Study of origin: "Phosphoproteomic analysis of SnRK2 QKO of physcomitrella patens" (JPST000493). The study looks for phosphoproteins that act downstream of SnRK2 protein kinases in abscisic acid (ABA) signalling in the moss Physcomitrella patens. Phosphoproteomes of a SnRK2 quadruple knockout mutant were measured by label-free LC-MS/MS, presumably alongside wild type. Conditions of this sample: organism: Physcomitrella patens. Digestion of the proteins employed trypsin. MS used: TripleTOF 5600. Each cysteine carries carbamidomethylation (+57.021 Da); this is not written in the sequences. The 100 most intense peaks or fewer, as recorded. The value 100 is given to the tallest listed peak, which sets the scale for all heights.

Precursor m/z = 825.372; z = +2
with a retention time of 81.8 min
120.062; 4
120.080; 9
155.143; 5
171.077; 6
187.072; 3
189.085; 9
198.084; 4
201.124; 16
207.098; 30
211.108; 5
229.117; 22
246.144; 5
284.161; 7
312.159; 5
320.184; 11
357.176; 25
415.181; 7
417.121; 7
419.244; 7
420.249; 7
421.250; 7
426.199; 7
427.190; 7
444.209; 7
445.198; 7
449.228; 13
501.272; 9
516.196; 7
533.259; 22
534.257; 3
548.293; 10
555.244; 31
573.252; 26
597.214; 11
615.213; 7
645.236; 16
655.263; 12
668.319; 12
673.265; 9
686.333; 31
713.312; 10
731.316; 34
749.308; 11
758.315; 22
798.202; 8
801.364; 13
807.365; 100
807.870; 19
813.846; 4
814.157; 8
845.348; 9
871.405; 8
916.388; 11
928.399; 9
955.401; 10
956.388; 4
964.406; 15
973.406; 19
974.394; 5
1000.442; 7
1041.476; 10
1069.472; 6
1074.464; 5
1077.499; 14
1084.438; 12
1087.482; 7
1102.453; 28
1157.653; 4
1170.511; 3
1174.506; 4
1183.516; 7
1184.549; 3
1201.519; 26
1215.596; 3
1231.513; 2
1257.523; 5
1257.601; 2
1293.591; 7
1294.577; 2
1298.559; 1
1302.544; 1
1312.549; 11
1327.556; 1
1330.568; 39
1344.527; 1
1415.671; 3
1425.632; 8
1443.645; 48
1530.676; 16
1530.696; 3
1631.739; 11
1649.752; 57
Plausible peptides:
1) DLQSEIDDGEVEIST (99%)
Calculated monoisotopic mass: 1648.7316 Da; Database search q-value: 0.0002; Neutral mass: 1648.729 Da; Stretches of unproven order: D1-L2
Peaks accounted for: y2+ 207.098, y3+ 320.184, y4+ 449.228, y5+ 548.293, y9+ 964.406, y10+ 1077.499, y12+ 1293.591, b2+ 229.117, b3+ 357.176, b4+ 444.209, b5+ 573.252, b6+ 686.333, b7+ 801.364, b8+ 916.388, b9+ 973.406, b10+ 1102.453, b11+ 1201.519, b12+ 1330.568, b13+ 1443.645, b14+ 1530.676, y2-H2O+ 189.085, b2-H2O+ 211.108, b4-H2O+ 426.199, b4-NH3+ 427.190, b5-H2O+ 555.244, b6-H2O+ 668.319, b9-H2O+ 955.401, b9-NH3+ 956.388, b10-H2O+ 1084.438, b11-H2O+ 1183.516, b12-H2O+ 1312.549, b13-H2O+ 1425.632, a2+ 201.124, a10+ 1074.464, internal GE 187.072, internal GEVE 415.181